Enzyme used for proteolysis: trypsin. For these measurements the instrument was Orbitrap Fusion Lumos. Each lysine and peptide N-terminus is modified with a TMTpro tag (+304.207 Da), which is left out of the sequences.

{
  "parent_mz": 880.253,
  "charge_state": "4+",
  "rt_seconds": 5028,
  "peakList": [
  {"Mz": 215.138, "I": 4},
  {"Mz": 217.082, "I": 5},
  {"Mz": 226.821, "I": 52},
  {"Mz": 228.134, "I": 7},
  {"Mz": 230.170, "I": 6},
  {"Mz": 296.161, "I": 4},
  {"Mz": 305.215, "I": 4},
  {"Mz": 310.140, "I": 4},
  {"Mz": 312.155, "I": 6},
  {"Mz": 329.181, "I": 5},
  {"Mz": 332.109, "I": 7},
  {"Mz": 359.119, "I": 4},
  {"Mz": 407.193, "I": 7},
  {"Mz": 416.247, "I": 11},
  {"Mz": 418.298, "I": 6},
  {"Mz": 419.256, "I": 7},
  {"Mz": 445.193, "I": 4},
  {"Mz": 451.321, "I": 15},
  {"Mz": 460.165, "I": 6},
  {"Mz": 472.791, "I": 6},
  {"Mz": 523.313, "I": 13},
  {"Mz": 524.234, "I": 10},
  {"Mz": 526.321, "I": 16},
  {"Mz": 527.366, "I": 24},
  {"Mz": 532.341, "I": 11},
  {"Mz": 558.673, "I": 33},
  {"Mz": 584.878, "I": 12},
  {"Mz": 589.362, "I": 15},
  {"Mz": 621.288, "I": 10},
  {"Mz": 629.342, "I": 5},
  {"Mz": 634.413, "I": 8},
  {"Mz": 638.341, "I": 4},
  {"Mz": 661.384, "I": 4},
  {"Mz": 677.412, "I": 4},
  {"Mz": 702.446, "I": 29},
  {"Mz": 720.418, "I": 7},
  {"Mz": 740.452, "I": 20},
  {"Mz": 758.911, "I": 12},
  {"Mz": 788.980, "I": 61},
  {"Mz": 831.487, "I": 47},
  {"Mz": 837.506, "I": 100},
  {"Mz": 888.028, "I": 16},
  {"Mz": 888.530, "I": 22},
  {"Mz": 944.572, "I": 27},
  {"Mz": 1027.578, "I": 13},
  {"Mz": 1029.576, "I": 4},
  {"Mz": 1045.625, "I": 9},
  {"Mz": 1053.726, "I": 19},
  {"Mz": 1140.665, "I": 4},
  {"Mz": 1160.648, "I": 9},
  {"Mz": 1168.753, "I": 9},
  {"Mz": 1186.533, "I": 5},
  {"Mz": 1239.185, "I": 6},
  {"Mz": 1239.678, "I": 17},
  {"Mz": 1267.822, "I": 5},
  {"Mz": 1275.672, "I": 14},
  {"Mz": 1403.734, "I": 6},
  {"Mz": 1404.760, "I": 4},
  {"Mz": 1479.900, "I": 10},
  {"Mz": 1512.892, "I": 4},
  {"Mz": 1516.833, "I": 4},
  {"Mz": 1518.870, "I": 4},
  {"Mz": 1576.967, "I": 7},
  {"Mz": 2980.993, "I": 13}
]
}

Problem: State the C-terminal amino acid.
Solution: That is lysine (K).

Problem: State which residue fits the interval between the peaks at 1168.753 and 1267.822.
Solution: For a gap of 99.069, the match is valine (V), with residue mass 99.068.

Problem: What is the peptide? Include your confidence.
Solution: NLGIELTDDQLNITPPPDVN[Deamidated]GLKK
Confidence: 99%

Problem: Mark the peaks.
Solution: 837.506 = y10(2+), 788.980 = y9(2+), 831.487 = b5, 558.673 = y10(3+), 702.446 = b4, 944.572 = b6, 527.366 = y4(2+), 888.530 = y11(2+)+i, 740.452 = y8(2+), 1053.726 = y4, 888.028 = y11(2+), 526.321 = y9(3+), 451.321 = y1, 589.362 = b3, 1275.672 = b9, 584.878 = y5(2+), 532.341 = b2, 621.288 = internal PPPDVN[Deamidated], 1479.900 = y8, 524.234 = internal PPDVN[Deamidated], 1045.625 = b7, 1160.648 = b8, 1168.753 = y5, 634.413 = y6(2+), 228.134 = internal LN, 332.109 = internal TDD, 407.193 = internal PPPD, 419.256 = b1, 460.165 = internal TDDQ, 1403.734 = b10, 312.155 = internal PDV, 217.082 = internal TD, 329.181 = internal NIT, 1267.822 = y6, 305.215 = tag ion, 215.138 = internal LT, 359.119 = internal DDQ, 445.193 = internal LTDD, 296.161 = internal TPP, 310.140 = internal PPD

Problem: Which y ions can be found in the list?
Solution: y1, y4, y5, y6, y8, y9, y10 and y11.